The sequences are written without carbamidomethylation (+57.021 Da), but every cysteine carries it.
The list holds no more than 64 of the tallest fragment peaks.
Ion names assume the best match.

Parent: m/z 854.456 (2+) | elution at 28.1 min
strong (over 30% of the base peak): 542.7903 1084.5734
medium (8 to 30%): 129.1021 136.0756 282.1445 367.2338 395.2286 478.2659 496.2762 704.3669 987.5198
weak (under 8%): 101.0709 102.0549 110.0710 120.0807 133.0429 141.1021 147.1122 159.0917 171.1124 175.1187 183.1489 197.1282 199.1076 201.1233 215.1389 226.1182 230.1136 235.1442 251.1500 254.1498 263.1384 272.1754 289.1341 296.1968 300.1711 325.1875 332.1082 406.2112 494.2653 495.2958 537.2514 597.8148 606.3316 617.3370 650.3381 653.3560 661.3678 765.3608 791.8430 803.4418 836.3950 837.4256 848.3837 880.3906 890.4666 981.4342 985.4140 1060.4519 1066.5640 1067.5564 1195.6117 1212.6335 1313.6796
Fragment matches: 101.0709 (imm(Q)), 171.1124 (int(AV)), 175.1187 (y1), 197.1282 (int(LT-H2O)), 201.1233 (int(SL)), 215.1389 (int(LT)), 226.1182 (int(QP)), 230.1136 (int(TQ)), 254.1498 (a3), 282.1445 (b3), 367.2338 (a4), 395.2286 (b4), 478.2659 (b5-H2O), 494.2653 (y10^2), 496.2762 (b5), 542.7903 (y11^2), 597.8148 (y12-H2O^2), 617.3370 (y6), 704.3669 (y7), 803.4418 (y8), 890.4666 (y9), 987.5198 (y10), 1066.5640 (y11-H2O), 1067.5564 (y11-NH3), 1084.5734 (y11), 1195.6117 (y12-NH3), 1212.6335 (y12), 1313.6796 (y13)
Candidate peptides:
1. (pyro)-QAVLTQPPSVSGSLGQR, probability 99%
Elemental formula: C73H122N22O25; Theoretical neutral mass: 1706.8951 Da; Share of listed intensity explained: 69%; Backbone bonds with an ion: 10 of 16; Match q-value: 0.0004; Measured neutral mass: 1706.897 Da; Residues whose order the peaks leave open: Q1-V3, G12-Q16

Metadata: Proteins were subjected to digestion with trypsin. Mass spectrometer: Orbitrap Exploris 480.